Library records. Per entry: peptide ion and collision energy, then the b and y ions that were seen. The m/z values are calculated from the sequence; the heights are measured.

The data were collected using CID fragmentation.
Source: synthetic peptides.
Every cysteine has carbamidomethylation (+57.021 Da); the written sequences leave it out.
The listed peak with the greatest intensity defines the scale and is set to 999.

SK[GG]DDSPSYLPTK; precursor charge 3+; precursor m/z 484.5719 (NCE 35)
147.11 10 y(1)
229.65 10 y(4)^2
248.16 20 y(2)
280.62 10 b(4)^2
311.18 40 y(5)^2
324.14 140 b(5)^2
330.18 120 b(2)
345.21 290 y(3)
354.70 40 y(6)^2
372.66 90 b(6)^2
403.23 999 y(7)^2
416.18 180 b(7)^2
445.20 60 b(3)
446.74 140 y(8)^2
458.30 250 y(4)
497.71 50 b(8)^2
504.26 20 y(9)^2
554.25 130 b(9)^2
560.23 270 b(4)
561.77 100 y(10)^2
602.78 60 b(10)^2
621.36 230 y(5)
647.26 589 b(5)
653.30 30 b(11)^2
708.39 170 y(6)
744.32 20 b(6)
805.45 50 y(7)
831.35 20 b(7)

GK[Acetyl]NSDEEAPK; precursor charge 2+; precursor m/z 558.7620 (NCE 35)
228.13 330 b(2)
244.17 889 y(2)
315.20 270 y(3)
342.18 110 b(3)
401.66 10 b(7)^2
429.21 50 b(4)
444.25 120 y(4)
445.20 40 y(8)^2
485.71 10 b(9)^2
530.25 70 y(9)^2
544.24 90 b(5)
573.29 100 y(5)
673.28 40 b(6)
688.31 140 y(6)
775.35 290 y(7)
802.32 170 b(7)
873.36 999 b(8)
889.39 949 y(8)
970.41 40 b(9)

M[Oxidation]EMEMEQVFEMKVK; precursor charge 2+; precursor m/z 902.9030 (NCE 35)
277.09 184 b(2)
374.28 163 y(3)
408.13 224 b(3)
440.75 61 y(7)^2
504.78 82 y(8)^2
505.32 489 y(4)
537.17 387 b(4)
569.30 82 y(9)^2
634.36 428 y(5)
668.21 163 b(5)
699.34 326 y(11)^2
764.86 693 y(12)^2
780.32 245 b(12)^2
781.43 999 y(6)
797.25 204 b(6)
829.85 306 b(13)^2
880.50 938 y(7)
925.31 122 b(7)
1008.55 754 y(8)
1024.38 469 b(8)
1137.60 693 y(9)
1171.45 184 b(9)
1268.64 918 y(10)
1300.49 245 b(10)
1397.68 367 y(11)
1431.53 163 b(11)
1528.72 204 y(12)
1559.62 61 b(12)
1658.69 184 b(13)

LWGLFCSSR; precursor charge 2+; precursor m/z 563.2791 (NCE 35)
255.11 20 y(4)^2
262.15 60 y(2)
300.17 260 b(2)
349.18 40 y(3)
357.19 120 b(3)
470.28 100 b(4)
506.74 150 y(8)^2
509.21 140 y(4)
617.34 60 b(5)
656.28 360 y(5)
769.37 70 y(6)
777.38 20 b(6)
826.39 999 y(7)
864.41 30 b(7)
1012.47 20 y(8)

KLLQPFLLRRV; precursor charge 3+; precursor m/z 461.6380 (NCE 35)
242.19 10 b(2)
450.79 90 y(7)^2
514.82 100 y(8)^2
571.36 769 y(9)^2
627.91 999 y(10)^2
633.41 60 b(10)^2

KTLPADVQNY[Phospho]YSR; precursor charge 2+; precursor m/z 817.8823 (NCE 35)
262.15 10 y(2)
343.23 90 b(3)
425.21 30 y(3)
455.68 20 y(6)^2
505.21 20 y(7)^2
511.32 40 b(5)
626.35 300 b(6)
646.77 519 y(10)^2
668.24 60 y(4)
687.31 20 b(11)^2
703.31 270 y(11)^2
725.42 80 b(7)
730.83 10 b(12)^2
753.83 170 y(12)^2
782.29 150 y(5)
853.48 30 b(8)
910.35 20 y(6)
967.52 20 b(9)
1009.41 599 y(7)
1124.44 180 y(8)
1195.48 80 y(9)
1210.55 30 b(10)
1292.53 999 y(10)
1373.61 20 b(11)
1405.61 80 y(11)
1460.65 20 b(12)
1506.66 80 y(12)

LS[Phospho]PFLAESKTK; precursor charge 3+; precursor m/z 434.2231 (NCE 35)
232.15 110 y(4)^2
248.16 20 y(2)
281.09 170 b(2)
296.67 20 y(5)^2
332.19 110 y(6)^2
376.26 20 y(3)
388.73 20 y(7)^2
462.26 30 y(8)^2
463.29 80 y(4)
510.79 999 y(9)^2
525.21 50 b(4)
577.78 10 b(10)^2
592.33 110 y(5)
594.29 120 y(10)^2
638.29 40 b(5)
663.37 50 y(6)

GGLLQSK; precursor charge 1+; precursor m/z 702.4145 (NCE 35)
228.13 577 b(3)
234.14 185 y(2)
341.22 937 b(4)
362.20 876 y(3)
469.28 546 b(5)
475.29 999 y(4)
556.31 711 b(6)
588.37 484 y(5)
645.39 155 y(6)